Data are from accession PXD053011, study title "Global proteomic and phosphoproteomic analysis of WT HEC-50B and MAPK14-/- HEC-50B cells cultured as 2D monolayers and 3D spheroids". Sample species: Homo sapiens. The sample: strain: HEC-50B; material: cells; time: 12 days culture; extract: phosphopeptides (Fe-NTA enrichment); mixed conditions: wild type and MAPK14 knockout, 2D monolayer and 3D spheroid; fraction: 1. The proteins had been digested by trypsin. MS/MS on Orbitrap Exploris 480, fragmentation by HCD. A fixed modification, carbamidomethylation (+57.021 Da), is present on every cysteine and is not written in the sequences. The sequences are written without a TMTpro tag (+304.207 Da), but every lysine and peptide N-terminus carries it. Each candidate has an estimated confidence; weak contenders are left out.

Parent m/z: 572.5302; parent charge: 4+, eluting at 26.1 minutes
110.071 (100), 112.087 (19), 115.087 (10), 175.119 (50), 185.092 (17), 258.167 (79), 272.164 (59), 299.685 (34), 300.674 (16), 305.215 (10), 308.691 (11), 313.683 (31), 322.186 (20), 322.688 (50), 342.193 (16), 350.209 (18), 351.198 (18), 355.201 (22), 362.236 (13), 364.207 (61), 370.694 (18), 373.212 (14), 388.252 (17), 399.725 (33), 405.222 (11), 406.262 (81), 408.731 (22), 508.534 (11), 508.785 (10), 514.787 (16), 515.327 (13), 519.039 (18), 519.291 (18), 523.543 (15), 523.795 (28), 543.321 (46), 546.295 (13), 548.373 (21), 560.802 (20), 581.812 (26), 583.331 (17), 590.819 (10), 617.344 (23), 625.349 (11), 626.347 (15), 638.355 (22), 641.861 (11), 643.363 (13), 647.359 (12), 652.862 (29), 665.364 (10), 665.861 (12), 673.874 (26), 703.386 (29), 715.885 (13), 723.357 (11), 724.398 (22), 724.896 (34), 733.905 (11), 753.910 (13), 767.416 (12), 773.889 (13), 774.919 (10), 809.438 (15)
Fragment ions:
| m/z | ion |
|---|---|
| 110.071 | Imm-H |
| 406.262 | b(1)+ |
| 364.207 | b(4)-H3PO4++ |
| 272.164 | b(2)++ |
| 322.688 | b(3)++ |
| 175.119 | y(1)+ |
| 543.321 | b(2)+ |
| 399.725 | b(5)-H3PO4++ |
| 313.683 | b(3)-H2O++ |
| 322.186 | y(6)++ |
| 112.087 | Imm-R-NH3 |
| 185.092 | int SP |
| 809.438 | y(8)-H3PO4+ |
| 515.327 | a(2)+ |
| 643.363 | y(6)+ |
| 773.889 | b(12)-H3PO4++ |
| 647.359 | y(13)-H3PO4++ |
| 641.861 | b(10)-H3PO4++ |
| 405.222 | y(8)-H3PO4++ |
| 723.357 | y(14)-NH3++ |
| 625.349 | y(6)-H2O+ |
| 305.215 | cleaved tag |
| 590.819 | y(12)-H3PO4++ |
ID: THTT(ph)ALAGRSPS(ph)PASGRR, toss-up; or THT(ph)TALAGRSPS(ph)PASGRR, long shot; or THTTALAGRS(ph)PS(ph)PASGRR, long shot
Species: Homo sapiens
Measured neutral mass: 2286.092 Da